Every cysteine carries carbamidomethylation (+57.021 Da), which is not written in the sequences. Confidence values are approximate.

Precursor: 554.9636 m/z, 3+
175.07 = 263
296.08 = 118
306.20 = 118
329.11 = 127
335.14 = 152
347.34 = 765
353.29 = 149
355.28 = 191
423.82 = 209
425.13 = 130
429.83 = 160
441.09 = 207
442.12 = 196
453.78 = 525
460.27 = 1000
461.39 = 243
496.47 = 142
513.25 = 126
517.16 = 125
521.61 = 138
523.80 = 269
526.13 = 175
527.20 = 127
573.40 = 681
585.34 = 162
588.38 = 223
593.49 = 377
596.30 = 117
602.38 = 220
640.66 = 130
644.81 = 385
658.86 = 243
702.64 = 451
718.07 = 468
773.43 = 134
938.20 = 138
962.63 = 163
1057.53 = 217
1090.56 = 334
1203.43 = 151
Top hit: LKETLSAM(ox)AEILGDR
Confidence: high, 99%
Other contenders: -
Molecular formula: C70H123N19O25S
Calculated mass: 1661.8658 Da
Error: +1.9 ppm
Share of listed intensity explained: 53%
Backbone bonds with an ion: 9 of 14
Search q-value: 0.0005
Protein match: Ribosomal RNA small subunit methyltransferase I (rsmI, P37544)
Position in protein: 178-192
Ions assigned: 175.07 = y1 | 329.11 = y3-H2O | 347.34 = y3 | 353.29 = b3-H2O | 460.27 = y4 | 461.39 = y4 13C | 496.47 = y9++ | 573.40 = y5 | 585.34 = b5 | 593.49 = b11-H2O++ | 596.30 = y11++ | 602.38 = b11++ | 658.86 = b12++ | 702.64 = y6 | 773.43 = y7 | 1090.56 = b10

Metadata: The origin of the sample is Bacillus subtilis subsp. subtilis str. 168. Experimental condition: strain: 168; material: cells; medium: LB; extract: anti-FLAG affinity pull-down, in-gel tryptic digest. Digestion was done with trypsin. Data acquired on Q Exactive Plus. The fragment scans are low resolution (about ±0.5 m/z).